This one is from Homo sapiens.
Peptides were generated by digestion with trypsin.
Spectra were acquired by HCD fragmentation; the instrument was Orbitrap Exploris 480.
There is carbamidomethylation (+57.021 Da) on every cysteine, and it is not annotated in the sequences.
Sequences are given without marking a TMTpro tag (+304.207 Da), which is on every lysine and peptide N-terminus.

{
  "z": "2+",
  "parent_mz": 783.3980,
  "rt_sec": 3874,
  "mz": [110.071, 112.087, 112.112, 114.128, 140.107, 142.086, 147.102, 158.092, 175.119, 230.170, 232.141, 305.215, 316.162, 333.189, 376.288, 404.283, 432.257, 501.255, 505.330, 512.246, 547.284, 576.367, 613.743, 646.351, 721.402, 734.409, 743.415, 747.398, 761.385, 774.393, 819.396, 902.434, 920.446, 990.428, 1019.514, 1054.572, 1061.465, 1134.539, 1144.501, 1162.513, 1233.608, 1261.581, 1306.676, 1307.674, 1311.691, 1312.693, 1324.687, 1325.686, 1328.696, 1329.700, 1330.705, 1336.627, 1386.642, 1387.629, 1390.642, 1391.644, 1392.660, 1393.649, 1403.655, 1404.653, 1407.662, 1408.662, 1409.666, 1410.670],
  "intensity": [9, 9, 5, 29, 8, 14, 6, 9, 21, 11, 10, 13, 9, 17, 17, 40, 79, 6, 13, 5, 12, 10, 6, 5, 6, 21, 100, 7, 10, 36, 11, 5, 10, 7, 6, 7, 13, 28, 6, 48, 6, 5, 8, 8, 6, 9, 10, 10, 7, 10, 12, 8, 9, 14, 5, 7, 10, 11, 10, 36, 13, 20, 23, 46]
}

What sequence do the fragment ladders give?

Since the precursor at m/z 783.3980 has charge 2+, its neutral mass is 1564.781 Da.

y series | from C-terminus | start H2O + H+ (19.018):
y1 175.119: +156.101 = R
y2 232.141: +57.022 = G
y3 333.189: +101.048 = T
y4 432.257: +99.068 = V
y5 547.284: +115.027 = D
y6 646.351: +99.067 = V
y7 747.398: +101.047 = T
y8 990.428: +243.030 = Y(+79.97)
y9 1061.465: +71.037 = A
y10 1162.513: +101.048 = T
The gap from the last y ion to the whole peptide (MH+) is 403.28, which corresponds to V with the terminal +304.21

In the b series, reading runs from the N-terminus and begins at a proton (1.007):
b1 404.283: +403.276 = V with the terminal +304.21
b2 505.330: +101.047 = T
b3 576.367: +71.037 = A
b4 819.396: +243.029 = Y(+79.97)
b5 920.446: +101.050 = T
b6 1019.514: +99.068 = V
b7 1134.539: +115.025 = D
b8 1233.608: +99.069 = V
Taking water and the last b ion from MH+ leaves 314.17 = an unresolved gap

For the matched peptide, VTAY[Phospho]TVDVTGR, the calculated mass is 1564.782 Da.

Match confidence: almost certain
Peak annotations:
175.119: y1
232.141: y2
333.189: y3
432.257: y4
547.284: y5
646.351: y6
747.398: y7
990.428: y8
1061.465: y9
1162.513: y10
404.283: b1
505.330: b2
576.367: b3
819.396: b4
920.446: b5
1019.514: b6
1134.539: b7
1233.608: b8
158.092: y1-NH3
316.162: y3-NH3
1144.501: y10-H2O
902.434: b5-H2O
376.288: a1
734.409: p-H3PO4^2+
774.393: p-H2O^2+
112.087: imm R-NH3
305.215: tag ion